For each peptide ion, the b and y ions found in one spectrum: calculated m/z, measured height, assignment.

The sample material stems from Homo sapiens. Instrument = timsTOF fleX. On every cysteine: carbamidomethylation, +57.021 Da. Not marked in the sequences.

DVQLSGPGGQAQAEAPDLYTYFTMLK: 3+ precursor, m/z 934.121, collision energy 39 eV
903.464	999	y7
939.453	511	b10
1010.490	444	b11
1066.528	244	y8
1129.544	755	y21++
1138.549	222	b12

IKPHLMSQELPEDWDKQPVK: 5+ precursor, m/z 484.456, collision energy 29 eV
589.324	210	b10++
742.375	806	y12++
849.920	741	y14++
900.494	999	y7
935.513	354	b8
1015.521	935	y8
1064.556	161	b9
1144.563	193	y9

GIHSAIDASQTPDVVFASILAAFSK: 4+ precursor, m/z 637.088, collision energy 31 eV
836.488	999	y8
852.421	220	b9
907.525	508	y9
980.480	830	b10
1054.593	372	y10
1081.527	440	b11
1153.662	694	y11

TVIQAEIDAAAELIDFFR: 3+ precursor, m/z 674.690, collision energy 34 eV
755.383	338	y13++
755.430	635	b7
870.457	162	b8
939.493	540	y7
941.494	635	b9
1010.531	972	y8
1012.531	135	b10
1081.568	999	y9
1083.568	432	b11
1152.605	162	y10
1212.611	338	b12
1267.632	338	y11

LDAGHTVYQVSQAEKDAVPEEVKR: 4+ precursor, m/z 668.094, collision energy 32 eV
856.489	305	y7
857.415	472	b8
871.921	916	b16++
906.976	166	y16++
907.439	902	b17++
956.974	472	b18++
985.474	611	b9
1084.542	805	b10
1088.566	999	y19++

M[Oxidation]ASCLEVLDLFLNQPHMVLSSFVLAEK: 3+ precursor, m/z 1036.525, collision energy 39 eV
466.142	216	b4
906.987	134	y16++
920.422	360	b8
980.522	587	y17++
993.562	536	y9
1035.448	536	b9
1094.577	762	y19++
1114.549	679	b19++
1151.119	999	y20++
1200.653	546	y21++
1223.670	679	y11

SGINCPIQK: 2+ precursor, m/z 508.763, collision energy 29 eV
629.271	200	b6
645.339	173	y5
742.355	999	b7
759.382	133	y6
870.414	133	b8
872.466	626	y7
929.487	653	y8

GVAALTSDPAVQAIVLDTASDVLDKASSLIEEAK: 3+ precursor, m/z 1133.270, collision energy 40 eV
812.415	111	b9
883.452	333	b10
946.478	488	y18++
982.520	710	b11
1003.020	278	y19++
1052.555	999	y20++
1075.599	244	y10
1144.615	111	y22++
1405.245	355	b29++

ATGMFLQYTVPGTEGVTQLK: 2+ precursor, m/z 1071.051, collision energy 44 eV
912.428	322	b8
932.505	329	y9
1013.476	270	b9
1029.557	999	y10
1112.545	158	b10

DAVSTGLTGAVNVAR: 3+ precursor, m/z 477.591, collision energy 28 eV
787.442	333	y8
900.526	637	y9
957.548	999	y10
1058.595	217	y11
1145.627	391	y12

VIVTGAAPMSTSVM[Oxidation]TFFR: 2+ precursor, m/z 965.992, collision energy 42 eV
717.339	384	y5
816.407	676	y6
927.497	999	b10
1091.519	430	y9
1319.612	645	y11

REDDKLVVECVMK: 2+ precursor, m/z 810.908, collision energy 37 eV
856.452	818	b7
864.432	795	y7
955.521	999	b8
977.516	568	y8
1084.563	636	b9
1105.611	272	y9

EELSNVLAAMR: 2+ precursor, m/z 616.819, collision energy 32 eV
573.251	68	b5
672.320	163	b6
861.461	215	y8
974.545	999	y9
1058.519	31	b10
1103.588	132	y10